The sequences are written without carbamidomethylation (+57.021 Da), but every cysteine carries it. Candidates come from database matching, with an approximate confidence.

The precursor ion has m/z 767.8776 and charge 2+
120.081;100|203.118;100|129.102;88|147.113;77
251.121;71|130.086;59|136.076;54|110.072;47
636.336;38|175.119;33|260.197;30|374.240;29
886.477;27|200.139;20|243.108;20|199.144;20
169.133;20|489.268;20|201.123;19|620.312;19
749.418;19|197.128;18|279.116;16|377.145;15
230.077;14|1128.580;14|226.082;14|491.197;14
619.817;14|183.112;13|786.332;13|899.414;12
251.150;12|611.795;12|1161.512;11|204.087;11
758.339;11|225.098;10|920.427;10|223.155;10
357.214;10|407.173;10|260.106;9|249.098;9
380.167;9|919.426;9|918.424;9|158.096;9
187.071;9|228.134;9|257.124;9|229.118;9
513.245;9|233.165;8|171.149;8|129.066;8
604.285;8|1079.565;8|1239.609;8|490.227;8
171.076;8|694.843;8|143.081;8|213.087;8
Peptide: FMQNQHIFDNLK
Match probability: 99%
Modifications: none | Chemical formula: C69H103N19O19S | Precursor error: +0.5 ppm | Bonds covered: 9 of 11 | Measured neutral mass: 1533.741 Da
Labelled peaks: H immonium 110.072, F immonium 120.081, y1-H2O 129.102, y1-NH3 130.086, y1 147.113, internal NL-CO 200.139, internal HI-CO 223.155, internal NL 228.134, internal DN 230.077, internal QN 243.108, a2 251.121, internal HI 251.150, internal MQ 260.106, y2 260.197, b2 279.116, y3-NH3 357.214, y3 374.240, internal FDN 377.145, internal NQH 380.167, b3 407.173, y4 489.268, internal IFDN 490.227, internal HIFD 513.245, y10-H2O++ 619.817, y10-NH3++ 620.312, y5 636.336, y6 749.418, a6 758.339, b6 786.332, y7 886.477, b7 899.414, y9 1128.580, b9 1161.512, y10-NH3 1239.609

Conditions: Enzymatic digestion was performed using trypsin. Instrument used: Q Exactive. Fragmentation used: HCD.